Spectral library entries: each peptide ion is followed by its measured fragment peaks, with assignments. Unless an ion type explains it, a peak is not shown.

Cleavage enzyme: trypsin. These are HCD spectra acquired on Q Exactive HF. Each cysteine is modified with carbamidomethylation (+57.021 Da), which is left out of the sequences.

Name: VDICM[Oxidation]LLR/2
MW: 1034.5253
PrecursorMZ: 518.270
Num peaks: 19
104.053 13 imm M
133.043 15 imm C(cam)
175.119 66 y(1)+
187.107 44 a(2)+
215.103 80 b(2)+
271.177 9 y(2)-NH3+
288.203 20 y(2)+
322.681 11 y(5)-CH4SO++
354.680 24 y(5)++
401.285 17 y(3)+
411.221 21 y(6)++
484.322 30 y(4)-CH4SO+
548.323 30 y(4)+
644.355 92 y(5)-CH4SO+
708.353 100 y(5)+
757.438 64 y(6)-CH4SO+
821.431 50 y(6)+
872.465 77 y(7)-CH4SO+
936.463 58 y(7)+
Match probability: 99%

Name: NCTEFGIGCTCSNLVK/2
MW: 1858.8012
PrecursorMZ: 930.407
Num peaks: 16
102.055 10 imm E
133.043 10 imm C(cam)
147.113 27 y(1)+
246.182 17 y(2)+
247.086 17 a(2)+
258.053 22 b(2)-NH3+
275.081 100 b(2)+
358.115 24 b(3)-H2O+
359.101 12 b(3)-NH3+
376.126 14 b(3)+
487.161 19 b(4)-H2O+
505.172 11 b(4)+
1038.470 90 y(9)+
1151.556 16 y(10)+
1208.580 54 y(11)+
1355.648 21 y(12)+
Match probability: 99%